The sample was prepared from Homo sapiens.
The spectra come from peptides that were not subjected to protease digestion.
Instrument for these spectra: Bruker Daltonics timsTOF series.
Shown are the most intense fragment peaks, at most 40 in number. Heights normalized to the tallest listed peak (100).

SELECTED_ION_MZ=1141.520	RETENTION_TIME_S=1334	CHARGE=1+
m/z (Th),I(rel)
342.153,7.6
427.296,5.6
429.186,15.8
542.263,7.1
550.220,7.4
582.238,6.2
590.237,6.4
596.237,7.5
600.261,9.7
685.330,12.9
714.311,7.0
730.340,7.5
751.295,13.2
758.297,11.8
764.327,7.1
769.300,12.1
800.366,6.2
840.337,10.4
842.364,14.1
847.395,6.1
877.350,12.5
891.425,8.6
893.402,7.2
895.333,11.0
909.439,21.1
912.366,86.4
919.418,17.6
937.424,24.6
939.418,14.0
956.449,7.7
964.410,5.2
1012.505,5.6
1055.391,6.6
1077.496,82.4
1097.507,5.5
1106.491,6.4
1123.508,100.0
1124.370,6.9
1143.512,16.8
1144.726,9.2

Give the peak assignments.
342.153: y2, 429.186: y3, 542.263: y4, 842.364: y7, 1012.505: y9, 600.261: b6, 800.366: b8, 937.424: b9, 582.238: b6-H2O, 919.418: b9-H2O, 909.439: a9, 1123.508: precursor-H2O

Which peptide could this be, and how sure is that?
EVAGQDISHW
Chance of being right: 99%

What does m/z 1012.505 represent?
You are looking at y9 at m/z 1012.505, which corresponds to the last 9 residues (VAGQDISHW), charge 1+.

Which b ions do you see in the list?
b6, b8 and b9.